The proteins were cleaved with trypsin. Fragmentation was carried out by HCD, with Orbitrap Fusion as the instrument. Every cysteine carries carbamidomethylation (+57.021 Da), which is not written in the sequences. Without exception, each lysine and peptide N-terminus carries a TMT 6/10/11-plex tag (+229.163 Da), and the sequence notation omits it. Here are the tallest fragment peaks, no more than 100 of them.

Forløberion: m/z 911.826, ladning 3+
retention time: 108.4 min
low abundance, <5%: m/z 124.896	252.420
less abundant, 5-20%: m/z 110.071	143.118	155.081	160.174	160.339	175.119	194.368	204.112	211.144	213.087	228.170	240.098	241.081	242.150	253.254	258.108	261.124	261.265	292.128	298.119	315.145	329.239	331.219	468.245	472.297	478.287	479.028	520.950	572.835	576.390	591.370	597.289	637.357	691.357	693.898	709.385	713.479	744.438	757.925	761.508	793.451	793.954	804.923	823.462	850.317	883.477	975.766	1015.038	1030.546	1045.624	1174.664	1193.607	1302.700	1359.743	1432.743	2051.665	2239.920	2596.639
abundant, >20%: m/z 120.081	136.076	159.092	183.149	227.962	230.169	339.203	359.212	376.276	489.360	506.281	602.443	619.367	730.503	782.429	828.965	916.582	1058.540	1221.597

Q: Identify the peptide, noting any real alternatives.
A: EFIYEFYPLQEEWQLLK
Certainty: 99%
Not ruled out: n/a

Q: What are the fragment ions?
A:
120.081	immonium F
136.076	immonium Y
159.092	immonium W
183.149	internal-PL-CO
211.144	internal-PL
230.169	whole tag
240.098	internal-QE-H2O
242.150	internal-LQ
258.108	internal-QE
261.124	internal-YP
315.145	internal-WQ
331.219	a1
339.203	internal-PLQ
359.212	b1
376.276	y1
468.245	internal-PLQE
478.287	a2
489.360	y2
506.281	b2
591.370	a3
597.289	internal-PLQEE
602.443	y3
619.367	b3
713.479	y4-NH3
730.503	y4
782.429	b4
916.582	y5
1030.546	a6
1045.624	y6
1058.540	b6
1174.664	y7
1193.607	a7
1221.597	b7

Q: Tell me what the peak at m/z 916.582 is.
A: m/z: 916.582 | Ion: y5 | Description: the last 5 residues (WQLLK), charge 1+

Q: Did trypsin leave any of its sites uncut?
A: Zero missed sites.

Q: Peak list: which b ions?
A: b1, b2, b3, b4, b6 and b7.